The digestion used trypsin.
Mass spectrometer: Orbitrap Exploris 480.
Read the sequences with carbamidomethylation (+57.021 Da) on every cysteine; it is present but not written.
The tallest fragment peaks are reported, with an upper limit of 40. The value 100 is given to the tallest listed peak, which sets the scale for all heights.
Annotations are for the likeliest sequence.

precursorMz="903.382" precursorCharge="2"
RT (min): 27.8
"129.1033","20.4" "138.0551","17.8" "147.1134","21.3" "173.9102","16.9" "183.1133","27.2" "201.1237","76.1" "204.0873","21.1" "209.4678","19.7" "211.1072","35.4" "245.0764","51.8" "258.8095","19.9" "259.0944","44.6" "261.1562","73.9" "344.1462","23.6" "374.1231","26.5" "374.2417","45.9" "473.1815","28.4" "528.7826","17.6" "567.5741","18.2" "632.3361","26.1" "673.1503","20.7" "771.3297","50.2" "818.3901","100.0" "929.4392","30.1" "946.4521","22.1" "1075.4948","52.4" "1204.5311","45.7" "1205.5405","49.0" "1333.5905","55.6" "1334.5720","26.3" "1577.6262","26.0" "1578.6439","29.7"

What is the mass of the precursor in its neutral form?
First m/z − 1.00728, then × 2: 1804.749 Da.

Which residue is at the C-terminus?
Lysine, written K.

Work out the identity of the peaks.
y1: 147.1134
y2: 261.1562
y3: 374.2417
y5: 632.3361
y7: 818.3901
y8: 946.4521
y9: 1075.4948
y10: 1204.5311
y11: 1333.5905
b3: 344.1462
y1-H2O: 129.1033
b2-H2O: 211.1072
a2: 201.1237
internal DE: 245.0764
internal EE: 259.0944
internal DEE: 374.1231
y10 M+1: 1205.5405

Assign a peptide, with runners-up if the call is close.
  EVDEEEEQGEEEINK (0.99)

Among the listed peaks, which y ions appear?
y1, y2, y3, y5, y7, y8, y9, y10 and y11.

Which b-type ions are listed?
b3.